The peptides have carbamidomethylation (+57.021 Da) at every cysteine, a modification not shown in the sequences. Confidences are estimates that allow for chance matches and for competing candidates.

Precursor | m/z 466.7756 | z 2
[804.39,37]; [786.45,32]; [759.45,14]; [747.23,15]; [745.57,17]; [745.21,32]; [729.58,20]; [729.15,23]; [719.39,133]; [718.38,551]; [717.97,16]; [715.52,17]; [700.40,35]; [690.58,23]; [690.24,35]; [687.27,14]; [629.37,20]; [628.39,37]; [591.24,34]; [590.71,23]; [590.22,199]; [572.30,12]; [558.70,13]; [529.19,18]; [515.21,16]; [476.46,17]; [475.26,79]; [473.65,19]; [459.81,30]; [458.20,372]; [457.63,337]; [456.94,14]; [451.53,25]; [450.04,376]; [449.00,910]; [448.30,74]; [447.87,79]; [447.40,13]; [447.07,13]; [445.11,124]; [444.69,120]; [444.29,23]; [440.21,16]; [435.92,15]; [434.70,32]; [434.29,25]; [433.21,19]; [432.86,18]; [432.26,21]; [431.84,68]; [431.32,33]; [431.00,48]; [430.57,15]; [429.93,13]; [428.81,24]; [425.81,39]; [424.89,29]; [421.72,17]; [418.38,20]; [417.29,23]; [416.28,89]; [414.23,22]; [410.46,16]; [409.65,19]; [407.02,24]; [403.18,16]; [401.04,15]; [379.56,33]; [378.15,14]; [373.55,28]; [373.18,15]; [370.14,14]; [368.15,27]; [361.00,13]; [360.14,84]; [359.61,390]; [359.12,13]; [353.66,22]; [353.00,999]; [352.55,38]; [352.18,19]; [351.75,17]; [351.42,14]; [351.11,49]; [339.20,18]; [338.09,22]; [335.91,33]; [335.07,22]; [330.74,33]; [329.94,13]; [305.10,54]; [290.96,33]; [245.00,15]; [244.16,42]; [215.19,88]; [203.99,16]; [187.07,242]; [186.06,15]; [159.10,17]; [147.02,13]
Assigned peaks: 187.07 (a2 or y2-NH3) | 215.19 (b2) | 305.10 (y3) | 359.61 (y7 2+) | 416.28 (y8 2+) | 457.63 (parent-H2O 2+) | 475.26 (y5) | 476.46 (y5 iso1) | 590.22 (y6) | 628.39 (b6) | 629.37 (b6 iso1) | 700.40 (y7-H2O) | 718.38 (y7) | 719.39 (y7 iso1) | 786.45 (b8)
Best hit: TLKDGITGK
Assignment confidence: secure
Share of listed intensity explained: 32%
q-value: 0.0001
Measured neutral mass: 931.537 Da
Stretches of unproven order: G5-I6, T7-G8

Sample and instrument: The material is from Arabidopsis thaliana. Sample details: strain: Col-0; material: seedlings; time: 12 days growth; extract: Strep-Tactin affinity purification of TST-AGO1 complexes. Protease for the digest: trypsin. Instrument: Orbitrap Fusion (fragmentation by CID). Fragment masses are of low resolution, good to about 0.5 m/z.